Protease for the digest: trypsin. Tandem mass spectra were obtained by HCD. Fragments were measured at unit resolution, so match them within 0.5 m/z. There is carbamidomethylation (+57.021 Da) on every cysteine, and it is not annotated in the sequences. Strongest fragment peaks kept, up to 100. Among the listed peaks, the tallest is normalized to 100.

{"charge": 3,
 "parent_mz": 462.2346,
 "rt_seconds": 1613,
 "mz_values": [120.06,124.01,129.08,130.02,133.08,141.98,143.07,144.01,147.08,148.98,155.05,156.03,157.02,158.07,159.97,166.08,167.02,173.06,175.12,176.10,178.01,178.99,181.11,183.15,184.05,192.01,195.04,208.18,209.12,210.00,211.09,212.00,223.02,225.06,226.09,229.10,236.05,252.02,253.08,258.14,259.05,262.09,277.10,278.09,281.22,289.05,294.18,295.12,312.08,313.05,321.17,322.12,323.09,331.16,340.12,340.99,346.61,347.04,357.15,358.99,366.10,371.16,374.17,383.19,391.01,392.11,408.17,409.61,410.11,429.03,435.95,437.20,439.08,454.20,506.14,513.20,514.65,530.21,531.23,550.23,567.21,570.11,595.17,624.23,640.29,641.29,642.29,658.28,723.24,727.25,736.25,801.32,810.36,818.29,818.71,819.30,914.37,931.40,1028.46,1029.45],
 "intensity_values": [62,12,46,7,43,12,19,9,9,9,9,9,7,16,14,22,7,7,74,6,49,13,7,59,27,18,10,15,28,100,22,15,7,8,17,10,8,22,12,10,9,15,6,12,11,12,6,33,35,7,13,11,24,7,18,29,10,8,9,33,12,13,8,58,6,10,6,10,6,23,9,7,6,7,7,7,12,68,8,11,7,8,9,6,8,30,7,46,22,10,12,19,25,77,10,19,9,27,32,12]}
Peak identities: y1 (175.12); y2 (312.08); y3 (383.19); y3++ (192.01); y4 (530.21); y5 (658.28); y6 (818.29); y6++ (409.61); y7 (931.40); y8 (1028.46); y8++ (514.65); b2 (229.10); b3 (357.15); b4 (454.20); b5 (567.21); b6 (727.25); y1-NH3 (158.07); y2-H2O (294.18); y2-NH3 (295.12); y3-NH3 (366.10); y4-NH3 (513.20); y5-NH3 (641.29); y6-NH3 (801.32); b3-NH3 (340.12); b4-NH3 (437.20); imm. F (120.06); y4 isotope (531.23); y5-NH3 isotope (642.29); y8 isotope (1029.45)
Assignment: NNKPICQFAHR (confidence 0.99)
Molecular formula: C59H93N21O16S; Monoisotopic mass: 1383.6830 Da; Error: -0.7 ppm; Share of listed intensity explained: 40%; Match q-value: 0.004; Order not fixed by the main ion series: none